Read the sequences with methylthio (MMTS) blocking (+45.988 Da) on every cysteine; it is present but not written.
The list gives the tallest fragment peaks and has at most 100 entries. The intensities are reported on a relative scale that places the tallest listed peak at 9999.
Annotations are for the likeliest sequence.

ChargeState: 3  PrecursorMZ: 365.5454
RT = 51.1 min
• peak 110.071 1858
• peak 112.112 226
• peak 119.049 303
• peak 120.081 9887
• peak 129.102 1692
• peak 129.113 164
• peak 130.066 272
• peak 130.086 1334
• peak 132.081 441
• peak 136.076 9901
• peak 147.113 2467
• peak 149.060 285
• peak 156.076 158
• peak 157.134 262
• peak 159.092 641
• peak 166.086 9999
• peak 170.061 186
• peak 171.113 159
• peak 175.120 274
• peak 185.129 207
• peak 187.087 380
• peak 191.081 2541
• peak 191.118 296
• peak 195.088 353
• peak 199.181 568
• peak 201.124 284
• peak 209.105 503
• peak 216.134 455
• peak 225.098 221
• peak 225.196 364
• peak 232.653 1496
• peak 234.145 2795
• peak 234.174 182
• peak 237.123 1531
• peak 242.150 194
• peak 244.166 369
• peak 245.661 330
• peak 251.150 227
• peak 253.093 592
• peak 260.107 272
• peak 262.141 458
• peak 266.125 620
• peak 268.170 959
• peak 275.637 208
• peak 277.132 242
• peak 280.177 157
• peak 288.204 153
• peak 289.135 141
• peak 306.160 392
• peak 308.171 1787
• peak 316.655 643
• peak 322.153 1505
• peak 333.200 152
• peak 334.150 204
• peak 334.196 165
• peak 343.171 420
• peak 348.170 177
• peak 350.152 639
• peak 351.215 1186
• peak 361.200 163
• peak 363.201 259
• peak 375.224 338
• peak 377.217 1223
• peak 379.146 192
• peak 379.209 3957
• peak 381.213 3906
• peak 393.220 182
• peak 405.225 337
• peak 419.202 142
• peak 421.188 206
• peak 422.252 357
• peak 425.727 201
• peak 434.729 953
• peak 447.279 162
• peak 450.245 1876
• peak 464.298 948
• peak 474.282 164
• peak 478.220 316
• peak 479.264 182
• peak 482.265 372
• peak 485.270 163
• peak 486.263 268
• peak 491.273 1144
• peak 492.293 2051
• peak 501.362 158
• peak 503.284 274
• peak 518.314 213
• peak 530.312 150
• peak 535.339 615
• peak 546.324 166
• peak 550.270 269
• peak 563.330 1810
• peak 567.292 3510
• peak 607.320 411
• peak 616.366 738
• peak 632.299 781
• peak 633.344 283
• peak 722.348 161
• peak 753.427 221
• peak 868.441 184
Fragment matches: y1 147.113 | y2 262.141 | y3 375.224 | y4 503.284 | y5 616.366 | y6 753.427 | y6++ 377.217 | y7++ 434.729 | y8++ 491.273 | b4 479.264 | y1-H2O 129.102 | y1-NH3 130.086 | y4-H2O 485.270 | y4-NH3 486.263 | y7-H2O++ 425.727 | y8-H2O++ 482.265 | a2 199.181 | imm. H 110.071
Possible sequences: {"LLDHLQLDK": 0.90}
Modifications: none | Molecular formula: C49H83N13O15 | Calculated monoisotopic mass: 1093.6132 Da | Intensity explained: 15% | Bond coverage: 8 of 8 | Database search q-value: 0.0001 | Protein match: Maspardin (Spg21, Q5XIC4) | Location: 94-102 | Neutral mass: 1093.614 Da

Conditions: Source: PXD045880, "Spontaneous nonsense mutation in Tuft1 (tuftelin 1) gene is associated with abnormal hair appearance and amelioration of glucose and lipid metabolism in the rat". This sample is of Rattus norvegicus origin. The study asks how a spontaneous nonsense mutation in the Tuft1 gene, found in the BXH6 recombinant inbred rat strain, affects glucose and lipid metabolism. Liver proteomes of four wild-type and four Tuft1 mutant BXH6 rats were compared by label-free DDA proteomics. Protein cleavage by trypsin. The peptide ions were fragmented by HCD; the mass spectrometer was Orbitrap Exploris 480.